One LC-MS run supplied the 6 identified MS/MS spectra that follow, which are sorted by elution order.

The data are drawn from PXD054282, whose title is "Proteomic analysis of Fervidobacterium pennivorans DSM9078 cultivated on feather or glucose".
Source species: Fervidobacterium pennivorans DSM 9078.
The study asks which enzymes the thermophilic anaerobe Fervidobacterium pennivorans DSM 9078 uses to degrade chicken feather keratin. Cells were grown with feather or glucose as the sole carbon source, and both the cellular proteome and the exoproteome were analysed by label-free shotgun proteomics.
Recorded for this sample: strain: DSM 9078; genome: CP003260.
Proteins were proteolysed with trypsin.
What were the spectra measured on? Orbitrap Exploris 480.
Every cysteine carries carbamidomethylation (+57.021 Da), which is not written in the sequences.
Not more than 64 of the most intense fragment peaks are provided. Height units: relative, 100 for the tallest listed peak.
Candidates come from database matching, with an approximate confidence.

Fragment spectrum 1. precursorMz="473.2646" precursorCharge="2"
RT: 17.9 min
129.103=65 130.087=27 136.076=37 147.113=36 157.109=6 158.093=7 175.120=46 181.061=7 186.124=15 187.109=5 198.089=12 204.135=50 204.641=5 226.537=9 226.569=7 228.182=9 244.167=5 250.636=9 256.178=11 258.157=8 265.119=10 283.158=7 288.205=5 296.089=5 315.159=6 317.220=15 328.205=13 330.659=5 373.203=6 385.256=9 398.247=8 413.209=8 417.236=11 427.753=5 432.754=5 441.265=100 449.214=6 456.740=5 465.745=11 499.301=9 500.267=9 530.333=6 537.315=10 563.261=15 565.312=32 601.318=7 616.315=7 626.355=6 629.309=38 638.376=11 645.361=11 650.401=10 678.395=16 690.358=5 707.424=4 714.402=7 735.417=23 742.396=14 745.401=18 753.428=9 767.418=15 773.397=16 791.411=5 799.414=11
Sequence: RVPM[+15.9949]ELGK
Certainty: very strong, 99%
Could also be: n/a
PTMs: oxidation on M4
Explained intensity: 56%
Bond coverage: 5 of 7
Measured neutral mass: 944.515 Da
Peaks accounted for:
- y1-H2O, 129.103
- y1-NH3, 130.087
- y1, 147.113
- y2-H2O, 186.124
- y2-NH3, 187.109
- y2, 204.135
- a2, 228.182
- b4++, 250.636
- b2, 256.178
- b5++, 315.159
- y3, 317.220
- precursor-CH4SO++, 441.265
- b4, 500.267
- b5-CH4SO, 565.312
- a5, 601.318
- y6-CH4SO, 626.355
- b5, 629.309
- b6-CH4SO, 678.395
- y6, 690.358
- a6, 714.402
- b7-CH4SO, 735.417
- b6, 742.396
- b7, 799.414
Further peaks fit a co-eluting peptide: YERNPLR, charge 2, m/z 474.26; its peaks: y1 175.120, y2 288.205, y3 385.256, b3 449.214, y4 499.301, b4 563.261, b6 773.397

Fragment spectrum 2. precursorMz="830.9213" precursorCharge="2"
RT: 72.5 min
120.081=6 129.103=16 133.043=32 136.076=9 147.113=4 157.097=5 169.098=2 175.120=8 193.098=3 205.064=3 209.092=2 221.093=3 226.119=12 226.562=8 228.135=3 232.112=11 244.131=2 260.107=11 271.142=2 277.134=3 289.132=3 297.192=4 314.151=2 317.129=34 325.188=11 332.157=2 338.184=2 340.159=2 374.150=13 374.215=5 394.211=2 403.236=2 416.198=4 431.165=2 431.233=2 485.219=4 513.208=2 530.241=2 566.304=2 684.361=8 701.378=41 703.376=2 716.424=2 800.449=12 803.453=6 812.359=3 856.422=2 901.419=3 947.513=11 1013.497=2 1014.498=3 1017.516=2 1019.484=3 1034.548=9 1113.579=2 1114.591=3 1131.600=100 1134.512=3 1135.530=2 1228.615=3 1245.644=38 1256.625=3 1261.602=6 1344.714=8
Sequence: GVCVNPSFVPMVAQR
Certainty: very strong, 99%
Could also be: n/a
PTMs: only the fixed ones
Explained intensity: 72%
Bond coverage: 10 of 14
Measured neutral mass: 1659.828 Da
Peaks accounted for:
- F immonium, 120.081
- a2, 129.103
- C(cam) immonium, 133.043
- b2, 157.097
- y1, 175.120
- internal-VC-CO, 232.112
- internal-VC, 260.107
- a3, 289.132
- b3, 317.129
- internal-CVN, 374.150
- y3, 374.215
- b4, 416.198
- internal-PSFV, 431.233
- b5, 530.241
- y10++, 566.304
- y6, 701.378
- y7, 800.449
- y8, 947.513
- y9-NH3, 1017.516
- y9, 1034.548
- y10, 1131.600
- y11-NH3, 1228.615
- y11, 1245.644
- y12, 1344.714

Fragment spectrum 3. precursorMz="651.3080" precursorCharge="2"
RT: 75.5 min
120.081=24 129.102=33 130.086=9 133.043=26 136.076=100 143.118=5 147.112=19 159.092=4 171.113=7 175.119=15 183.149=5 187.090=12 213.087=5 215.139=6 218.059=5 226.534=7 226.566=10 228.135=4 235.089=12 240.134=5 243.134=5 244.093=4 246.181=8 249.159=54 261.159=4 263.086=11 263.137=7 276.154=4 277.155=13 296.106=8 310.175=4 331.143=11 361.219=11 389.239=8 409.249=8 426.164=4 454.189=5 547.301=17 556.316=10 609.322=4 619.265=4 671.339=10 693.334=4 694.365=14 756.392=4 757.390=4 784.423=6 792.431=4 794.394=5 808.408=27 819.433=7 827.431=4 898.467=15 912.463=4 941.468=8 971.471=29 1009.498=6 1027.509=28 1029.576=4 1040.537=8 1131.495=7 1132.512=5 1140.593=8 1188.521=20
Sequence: LGCYNFWSVR
Certainty: very strong, 99%
Could also be: n/a
PTMs: only the fixed ones
Explained intensity: 42%
Bond coverage: 8 of 9
Measured neutral mass: 1300.601 Da
Peaks accounted for:
- F immonium, 120.081
- C(cam) immonium, 133.043
- Y immonium, 136.076
- a2, 143.118
- W immonium, 159.092
- b2, 171.113
- y1, 175.119
- b3, 331.143
- y3, 361.219
- y4, 547.301
- y5, 694.365
- y6, 808.408
- y7, 971.471
- y8, 1131.495
- y9, 1188.521
Further peaks fit a co-eluting peptide: MMVNAFAEVYK, charge 2, m/z 651.81; its peaks: y1 147.112, b2 263.086, y2 310.175, y5 609.322, y6 756.392, y7 827.431, y8 941.468, y9 1040.537

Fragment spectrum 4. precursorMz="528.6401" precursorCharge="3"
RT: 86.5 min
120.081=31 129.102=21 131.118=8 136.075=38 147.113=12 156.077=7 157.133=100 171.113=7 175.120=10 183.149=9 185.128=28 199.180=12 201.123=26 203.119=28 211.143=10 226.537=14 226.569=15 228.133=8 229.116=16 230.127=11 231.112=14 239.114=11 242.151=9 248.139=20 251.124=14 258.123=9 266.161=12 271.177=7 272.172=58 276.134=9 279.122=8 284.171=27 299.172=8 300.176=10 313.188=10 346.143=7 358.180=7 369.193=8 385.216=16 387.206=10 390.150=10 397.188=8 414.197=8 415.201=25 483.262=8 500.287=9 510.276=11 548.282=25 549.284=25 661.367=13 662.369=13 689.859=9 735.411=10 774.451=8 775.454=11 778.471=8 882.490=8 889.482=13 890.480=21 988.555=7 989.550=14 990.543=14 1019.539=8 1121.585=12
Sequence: IPLIQHFTQAIFR
Certainty: strong, 90%
Could also be: n/a
PTMs: none
Explained intensity: 10%
Bond coverage: 5 of 12
Measured neutral mass: 1582.898 Da
Peaks accounted for:
- F immonium, 120.081
- y1, 175.120
- a2, 183.149
- b2, 211.143
- y8++, 510.276
- y6, 735.411
- y7, 882.490
- y8, 1019.539

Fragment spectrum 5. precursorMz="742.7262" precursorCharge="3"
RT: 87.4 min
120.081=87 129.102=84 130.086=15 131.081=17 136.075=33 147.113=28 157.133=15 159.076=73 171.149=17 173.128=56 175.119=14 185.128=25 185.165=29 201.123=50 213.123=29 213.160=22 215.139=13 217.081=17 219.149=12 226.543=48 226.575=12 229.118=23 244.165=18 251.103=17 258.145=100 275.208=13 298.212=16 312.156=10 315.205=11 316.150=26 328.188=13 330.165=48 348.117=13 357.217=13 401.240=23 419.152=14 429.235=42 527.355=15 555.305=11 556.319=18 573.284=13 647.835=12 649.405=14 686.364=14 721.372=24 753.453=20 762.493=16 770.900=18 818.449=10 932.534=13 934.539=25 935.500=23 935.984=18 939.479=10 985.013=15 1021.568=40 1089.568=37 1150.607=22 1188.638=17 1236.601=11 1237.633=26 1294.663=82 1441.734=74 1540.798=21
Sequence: TGVVTDIVFGSESGDINFLKK
Certainty: very strong, 99%
Could also be: n/a
PTMs: none
Explained intensity: 71%
Bond coverage: 15 of 20
Measured neutral mass: 2225.157 Da
Peaks accounted for:
- F immonium, 120.081
- y1-H2O, 129.102
- y1-NH3, 130.086
- a2, 131.081
- y1, 147.113
- b2, 159.076
- internal-VT-CO, 173.128
- internal-IV-CO, 185.165
- internal-VT, 201.123
- internal-IV, 213.160
- internal-TD, 217.081
- internal-DI, 229.118
- b3, 258.145
- y2, 275.208
- internal-TDI-H2O, 312.156
- internal-VTD, 316.150
- internal-DIV, 328.188
- internal-TDI, 330.165
- b4, 357.217
- internal-VTDI, 429.235
- b6, 573.284
- y12++, 647.835
- y5, 649.405
- b7, 686.364
- y13++, 721.372
- y6, 762.493
- y14++, 770.900
- y15-H2O++, 818.449
- y8, 934.539
- y17++, 935.500
- y18++, 985.013
- y9, 1021.568
- y10, 1150.607
- y11, 1237.633
- y12, 1294.663
- y13, 1441.734
- y14, 1540.798

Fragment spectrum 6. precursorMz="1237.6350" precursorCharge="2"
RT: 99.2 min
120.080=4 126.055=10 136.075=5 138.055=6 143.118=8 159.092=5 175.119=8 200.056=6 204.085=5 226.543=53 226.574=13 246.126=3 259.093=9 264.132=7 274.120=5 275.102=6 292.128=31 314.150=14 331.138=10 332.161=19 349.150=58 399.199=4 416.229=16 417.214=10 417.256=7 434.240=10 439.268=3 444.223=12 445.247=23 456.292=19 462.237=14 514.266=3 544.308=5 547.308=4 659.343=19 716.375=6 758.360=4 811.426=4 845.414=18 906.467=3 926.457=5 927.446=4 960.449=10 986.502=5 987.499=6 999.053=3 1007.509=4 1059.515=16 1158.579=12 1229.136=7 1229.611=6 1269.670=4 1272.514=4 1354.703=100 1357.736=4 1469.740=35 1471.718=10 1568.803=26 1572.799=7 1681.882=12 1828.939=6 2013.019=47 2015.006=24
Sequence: QYGIPSFIVDPVVVDEMEPLAR
Certainty: very strong, 99%
Could also be: n/a
PTMs: none
Explained intensity: 69%
Bond coverage: 15 of 21
Measured neutral mass: 2473.255 Da
Peaks accounted for:
- F immonium, 120.080
- Y immonium, 136.075
- y1, 175.119
- a2, 264.132
- b2-H2O, 274.120
- b2-NH3, 275.102
- b2, 292.128
- internal-PSF-H2O, 314.150
- b3-H2O, 331.138
- internal-PSF, 332.161
- b3, 349.150
- a4, 434.240
- y4-NH3, 439.268
- b4-H2O, 444.223
- internal-IPSF, 445.247
- y4, 456.292
- b4, 462.237
- internal-PSFIV, 544.308
- internal-PSFIVD, 659.343
- y6, 716.375
- y7, 845.414
- b8, 906.467
- y8, 960.449
- y9, 1059.515
- y10, 1158.579
- precursor-NH3++, 1229.136
- y12, 1354.703
- y13, 1469.740
- y14, 1568.803
- y15, 1681.882
- y16, 1828.939
- y18, 2013.019